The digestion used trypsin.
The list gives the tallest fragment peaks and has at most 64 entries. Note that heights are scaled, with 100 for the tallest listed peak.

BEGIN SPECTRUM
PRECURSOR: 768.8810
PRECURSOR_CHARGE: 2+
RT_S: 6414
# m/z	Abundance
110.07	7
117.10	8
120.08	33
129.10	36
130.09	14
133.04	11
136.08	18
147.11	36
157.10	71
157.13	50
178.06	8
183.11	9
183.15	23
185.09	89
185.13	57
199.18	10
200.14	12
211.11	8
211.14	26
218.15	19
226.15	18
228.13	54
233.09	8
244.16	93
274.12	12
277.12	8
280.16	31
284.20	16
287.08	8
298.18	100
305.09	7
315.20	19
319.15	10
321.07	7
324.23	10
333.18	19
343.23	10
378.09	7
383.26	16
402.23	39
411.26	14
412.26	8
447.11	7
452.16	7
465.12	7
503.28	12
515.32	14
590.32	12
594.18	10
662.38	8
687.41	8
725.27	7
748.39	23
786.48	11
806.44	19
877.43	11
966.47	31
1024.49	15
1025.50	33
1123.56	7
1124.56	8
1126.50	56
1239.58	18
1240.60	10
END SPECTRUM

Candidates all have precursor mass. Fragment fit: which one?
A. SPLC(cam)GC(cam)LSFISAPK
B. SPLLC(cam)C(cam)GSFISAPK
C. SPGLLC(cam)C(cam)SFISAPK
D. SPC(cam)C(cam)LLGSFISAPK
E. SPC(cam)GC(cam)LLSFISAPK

Choice B, SPLLC(cam)C(cam)GSFISAPK.

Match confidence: 99%
Peak identities:
147.11,y1
244.16,y2
315.20,y3
402.23,y4
515.32,y5
662.38,y6
806.44,y8
966.47,y9
1126.50,y10
1239.58,y11
185.09,b2
298.18,b3
411.26,b4
129.10,y1-H2O
130.09,y1-NH3
226.15,y2-H2O
280.16,b3-H2O
157.10,a2
383.26,a4
183.15,PL-CO internal
211.14,PL internal
274.12,LC(cam) internal
287.08,C(cam)GS-H2O internal
305.09,C(cam)GS internal
321.07,C(cam)C(cam) internal
324.23,PLL internal
378.09,C(cam)C(cam)G internal
452.16,C(cam)GSF internal
465.12,C(cam)C(cam)GS internal
120.08,imm F
133.04,imm C(cam)